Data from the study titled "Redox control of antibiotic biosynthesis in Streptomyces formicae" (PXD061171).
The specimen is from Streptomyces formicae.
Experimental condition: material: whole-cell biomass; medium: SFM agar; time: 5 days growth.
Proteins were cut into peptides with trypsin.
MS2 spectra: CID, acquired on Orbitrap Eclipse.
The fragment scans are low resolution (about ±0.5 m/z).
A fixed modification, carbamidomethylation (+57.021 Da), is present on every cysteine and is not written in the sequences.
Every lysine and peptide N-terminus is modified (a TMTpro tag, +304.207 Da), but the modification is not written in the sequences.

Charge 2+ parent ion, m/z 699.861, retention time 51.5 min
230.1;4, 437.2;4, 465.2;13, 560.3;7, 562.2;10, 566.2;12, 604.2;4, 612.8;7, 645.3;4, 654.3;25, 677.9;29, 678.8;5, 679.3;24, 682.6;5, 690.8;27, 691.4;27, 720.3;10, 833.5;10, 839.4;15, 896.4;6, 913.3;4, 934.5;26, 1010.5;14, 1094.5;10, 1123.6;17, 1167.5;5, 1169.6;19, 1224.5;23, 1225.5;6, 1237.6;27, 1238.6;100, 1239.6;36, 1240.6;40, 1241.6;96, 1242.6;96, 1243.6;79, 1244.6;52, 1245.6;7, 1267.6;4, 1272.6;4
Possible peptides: {"CTLCGNLTR": "secure"}
Formula: C50[13C]7H100N16[15N]2O18S2
Calculated mass: 1397.7080 Da
Bonds covered: 8 of 8
Measured neutral mass: 1397.707 Da
Stretches of unproven order: none
Peak annotations:
mz,ion
560.3,y5
720.3,y6
833.5,y7
934.5,y8
465.2,b1
566.2,b2
679.3,b3
839.4,b4
896.4,b5
1010.5,b6
1123.6,b7
1224.5,b8
437.2,a1
690.8,precursor-H2O^2+
1225.5,b8 isotope